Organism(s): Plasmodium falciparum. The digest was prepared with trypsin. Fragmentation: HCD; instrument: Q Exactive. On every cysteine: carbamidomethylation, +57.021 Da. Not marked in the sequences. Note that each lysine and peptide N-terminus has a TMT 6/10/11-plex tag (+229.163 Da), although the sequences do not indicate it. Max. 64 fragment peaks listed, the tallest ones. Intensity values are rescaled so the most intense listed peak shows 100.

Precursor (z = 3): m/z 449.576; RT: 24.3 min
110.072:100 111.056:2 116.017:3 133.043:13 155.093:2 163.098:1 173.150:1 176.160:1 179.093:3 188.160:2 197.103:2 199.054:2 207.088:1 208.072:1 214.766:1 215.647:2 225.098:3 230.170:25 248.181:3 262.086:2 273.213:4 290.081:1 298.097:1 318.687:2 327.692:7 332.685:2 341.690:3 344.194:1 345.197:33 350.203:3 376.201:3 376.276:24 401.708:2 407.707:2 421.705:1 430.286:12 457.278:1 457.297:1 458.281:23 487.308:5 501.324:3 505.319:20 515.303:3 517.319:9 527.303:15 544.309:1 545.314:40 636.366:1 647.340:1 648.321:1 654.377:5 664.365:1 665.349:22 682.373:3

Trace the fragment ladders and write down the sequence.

The 3+ precursor at m/z 449.576 corresponds to a neutral mass of 1345.706 Da.

y ions in order from the C-terminus, measured from water plus a proton (19.018):
y1 376.276: +357.258 = K(+229.16)
y2 505.319: +129.043 = E
y3 665.349: +160.030 = C(+57.02)
Difference between MH+ and the last y ion: 681.36 = an unassigned stretch

We read the b series from the N-terminus, starting from a proton (1.007):
b1 345.197: +344.190 = D with the terminal +229.16
b2 458.281: +113.084 = L/I
b3 545.314: +87.033 = S
b4 682.373: +137.059 = H
MH+ minus water minus the last b ion: 646.33 = an unassigned stretch

The peptide DISHCEK is the match, with a theoretical mass of 1345.707 Da. The masses do not tell L from I, so that choice is not read from the ladders.

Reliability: almost certain
Fragment matches: immonium H = 110.072; immonium C(cam) = 133.043; int SH-CO = 197.103; int SH-H2O = 207.088; int SH = 225.098; tag ion = 230.170; int CE-CO = 262.086; int CE = 290.081; int HC = 298.097; b4-H2O^2+ = 332.685; b4^2+ = 341.690; b1 = 345.197; y1 = 376.276; y4^2+ = 401.708; b5^2+ = 421.705; a2 = 430.286; b2 = 458.281; y2-H2O = 487.308; y2 = 505.319; a3 = 517.319; b3-H2O = 527.303; b3 = 545.314; y3-H2O = 647.340; y3-NH3 = 648.321; a4 = 654.377; b4-H2O = 664.365; y3 = 665.349; b4 = 682.373